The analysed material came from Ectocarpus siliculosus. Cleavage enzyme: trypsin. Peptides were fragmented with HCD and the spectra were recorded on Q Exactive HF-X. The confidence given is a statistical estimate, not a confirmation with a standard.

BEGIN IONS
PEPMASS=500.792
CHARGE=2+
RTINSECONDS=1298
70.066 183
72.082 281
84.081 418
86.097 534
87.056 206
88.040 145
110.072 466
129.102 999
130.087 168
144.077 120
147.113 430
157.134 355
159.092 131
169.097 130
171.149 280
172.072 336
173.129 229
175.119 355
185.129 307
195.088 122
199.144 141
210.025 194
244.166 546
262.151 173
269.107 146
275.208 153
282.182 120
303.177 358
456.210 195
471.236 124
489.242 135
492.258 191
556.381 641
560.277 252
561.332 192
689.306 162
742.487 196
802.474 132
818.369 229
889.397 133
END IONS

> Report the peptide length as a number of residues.
10 residues in total.

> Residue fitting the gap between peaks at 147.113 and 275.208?
The gap comes to 128.095. The residue that fits is lysine (K), residue mass 128.095.

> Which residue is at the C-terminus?
K = lysine.

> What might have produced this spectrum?
NGSSVPAIKK
Reliability: 0.99
Next best: none

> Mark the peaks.
147.113 [y1]; 275.208 [y2]; 556.381 [y5]; 742.487 [y7]; 172.072 [b2]; 129.102 [y1-H2O]; 130.087 [y1-NH3]; 87.056 [a1]; 144.077 [a2]; 282.182 [int PAI]; 70.066 [immonium P]; 72.082 [immonium V]; 84.081 [immonium K-NH3]; 86.097 [immonium L/I]
Further peaks fit a co-eluting peptide: LAEEAADQR, 2+, precursor 501.75. Ions: 175.119 [y1]; 185.129 [b2]; 303.177 [y2]; 489.242 [y4]; 560.277 [y5]; 818.369 [y7]; 889.397 [y8]